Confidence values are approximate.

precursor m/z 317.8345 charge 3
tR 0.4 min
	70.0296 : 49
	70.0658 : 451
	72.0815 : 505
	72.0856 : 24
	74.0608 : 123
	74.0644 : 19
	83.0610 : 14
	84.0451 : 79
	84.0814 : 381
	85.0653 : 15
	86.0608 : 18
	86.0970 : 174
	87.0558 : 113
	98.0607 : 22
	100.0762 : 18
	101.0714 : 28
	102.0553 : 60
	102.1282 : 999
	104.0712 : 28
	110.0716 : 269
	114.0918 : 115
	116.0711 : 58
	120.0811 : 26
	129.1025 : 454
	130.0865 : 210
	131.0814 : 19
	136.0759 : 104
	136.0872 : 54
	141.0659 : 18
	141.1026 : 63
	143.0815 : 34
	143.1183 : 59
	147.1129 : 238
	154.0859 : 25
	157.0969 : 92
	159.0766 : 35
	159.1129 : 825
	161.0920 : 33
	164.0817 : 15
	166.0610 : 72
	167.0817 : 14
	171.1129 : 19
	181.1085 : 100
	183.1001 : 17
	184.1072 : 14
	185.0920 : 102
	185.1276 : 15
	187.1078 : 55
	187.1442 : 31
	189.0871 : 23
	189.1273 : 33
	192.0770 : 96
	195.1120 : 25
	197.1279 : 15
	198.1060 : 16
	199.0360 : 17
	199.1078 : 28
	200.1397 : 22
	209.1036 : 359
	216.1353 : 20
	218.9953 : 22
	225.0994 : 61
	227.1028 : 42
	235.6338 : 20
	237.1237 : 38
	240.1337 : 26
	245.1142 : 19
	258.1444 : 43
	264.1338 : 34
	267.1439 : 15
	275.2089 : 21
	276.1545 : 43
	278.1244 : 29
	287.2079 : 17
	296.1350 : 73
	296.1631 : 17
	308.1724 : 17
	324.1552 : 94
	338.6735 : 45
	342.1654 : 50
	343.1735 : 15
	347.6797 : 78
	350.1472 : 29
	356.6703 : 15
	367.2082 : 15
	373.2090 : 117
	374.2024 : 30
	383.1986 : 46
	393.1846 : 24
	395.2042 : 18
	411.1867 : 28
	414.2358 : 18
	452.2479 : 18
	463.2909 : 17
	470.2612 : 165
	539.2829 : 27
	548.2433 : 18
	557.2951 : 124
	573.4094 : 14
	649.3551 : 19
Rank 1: SVAHSPPEK - high
Modified residues: none | Elemental formula: C41H66N12O14 | Monoisotopic mass: 950.4821 Da | Error: -0.5 ppm | Intensity explained: 66% | Organism: Homo sapiens | Precursor neutral mass: 950.482 Da | Stretches of unproven order: S1-V2
Ion assignments: {"y1": 147.1129, "y1^2": 74.0608, "y2": 276.1545, "y3": 373.2090, "y4": 470.2612, "y4^2": 235.6338, "y5": 557.2951, "y6^2": 347.6797, "y7^2": 383.1986, "b2": 187.1078, "b3": 258.1444, "b4": 395.2042, "b4^2": 198.1060, "b7^2": 338.6735, "y1-H2O": 129.1025, "y1-NH3": 130.0865, "y4-H2O": 452.2479, "y5-H2O": 539.2829, "b3-H2O": 240.1337, "a2": 159.1129, "a4": 367.2082, "internal VA-CO": 143.1183, "internal SP-CO": 157.0969, "internal SP-H2O": 167.0817, "internal VA": 171.1129, "internal AH-CO": 181.1085, "internal SP": 185.0920, "internal PP": 195.1120, "internal PE-CO": 199.1078, "internal AH": 209.1036, "internal HS": 225.0994, "internal PE": 227.1028, "internal AHS-H2O": 278.1244, "internal AHS": 296.1350, "internal VAH": 308.1724, "internal PPE": 324.1552, "internal SPPE": 411.1867, "imm(P)": 70.0658, "imm(V)": 72.0815, "imm(E-H2O)": 84.0451, "imm(K-NH3)": 84.0814, "imm(E)": 102.0553, "imm(H)": 110.0716}

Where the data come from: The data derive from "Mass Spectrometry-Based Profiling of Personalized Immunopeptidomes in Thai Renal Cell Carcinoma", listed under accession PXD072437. Sample species: Homo sapiens. Conditions of this sample: material: kidney tumour tissue; clinical group: renal cell carcinoma; extract: HLA class I immunopeptides (W6/32 immunoprecipitation); fraction: 9. Enzyme field: none; sample not digested. MS/MS acquired on Q Exactive HF.